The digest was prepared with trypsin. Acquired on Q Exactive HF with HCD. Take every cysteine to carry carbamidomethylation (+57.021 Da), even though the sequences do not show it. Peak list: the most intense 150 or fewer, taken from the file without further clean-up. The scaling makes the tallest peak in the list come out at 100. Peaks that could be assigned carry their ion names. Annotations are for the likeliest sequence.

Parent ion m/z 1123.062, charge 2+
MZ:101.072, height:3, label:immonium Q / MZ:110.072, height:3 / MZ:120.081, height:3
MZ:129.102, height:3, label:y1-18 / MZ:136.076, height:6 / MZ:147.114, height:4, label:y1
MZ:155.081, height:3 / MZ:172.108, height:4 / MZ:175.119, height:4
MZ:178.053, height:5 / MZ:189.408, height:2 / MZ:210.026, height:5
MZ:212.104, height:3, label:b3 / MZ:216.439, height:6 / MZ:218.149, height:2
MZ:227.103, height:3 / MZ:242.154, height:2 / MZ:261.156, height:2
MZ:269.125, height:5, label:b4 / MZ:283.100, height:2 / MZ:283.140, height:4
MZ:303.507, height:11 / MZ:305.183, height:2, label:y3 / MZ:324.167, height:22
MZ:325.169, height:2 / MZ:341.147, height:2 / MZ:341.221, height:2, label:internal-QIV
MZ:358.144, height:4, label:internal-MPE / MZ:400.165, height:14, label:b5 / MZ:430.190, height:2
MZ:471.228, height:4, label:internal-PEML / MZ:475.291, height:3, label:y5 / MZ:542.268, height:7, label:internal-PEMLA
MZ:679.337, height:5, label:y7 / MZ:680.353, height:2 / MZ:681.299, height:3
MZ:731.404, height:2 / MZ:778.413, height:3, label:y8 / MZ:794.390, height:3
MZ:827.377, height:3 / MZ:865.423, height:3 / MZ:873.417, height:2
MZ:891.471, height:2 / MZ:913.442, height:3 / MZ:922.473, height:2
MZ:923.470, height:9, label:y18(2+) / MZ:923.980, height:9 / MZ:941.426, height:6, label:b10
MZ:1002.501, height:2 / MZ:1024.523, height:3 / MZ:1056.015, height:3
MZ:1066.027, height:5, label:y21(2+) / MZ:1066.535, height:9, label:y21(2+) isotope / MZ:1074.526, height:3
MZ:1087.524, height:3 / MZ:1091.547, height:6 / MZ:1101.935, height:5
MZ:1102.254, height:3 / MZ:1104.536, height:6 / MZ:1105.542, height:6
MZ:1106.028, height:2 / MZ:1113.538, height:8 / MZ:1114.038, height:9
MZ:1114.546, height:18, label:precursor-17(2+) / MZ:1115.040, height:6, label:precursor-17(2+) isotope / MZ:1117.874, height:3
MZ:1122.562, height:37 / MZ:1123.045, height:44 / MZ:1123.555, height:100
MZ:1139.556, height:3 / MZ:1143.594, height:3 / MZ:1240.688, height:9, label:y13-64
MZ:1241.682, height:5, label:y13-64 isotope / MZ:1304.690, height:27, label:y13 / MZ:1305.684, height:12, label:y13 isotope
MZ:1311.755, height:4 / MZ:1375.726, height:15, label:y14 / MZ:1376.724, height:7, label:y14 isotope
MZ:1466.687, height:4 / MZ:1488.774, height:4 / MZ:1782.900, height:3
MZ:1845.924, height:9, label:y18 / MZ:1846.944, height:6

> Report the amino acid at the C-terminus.
Residue: lysine (K).

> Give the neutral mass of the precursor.
Using (m/z − 1.00728) × 2, the mass is 2244.109 Da.

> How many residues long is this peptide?
23 residues long.

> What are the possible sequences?
GGPGMPEMLAPTSQIVGM[Oxidation]GLGTK
Probability: 0.99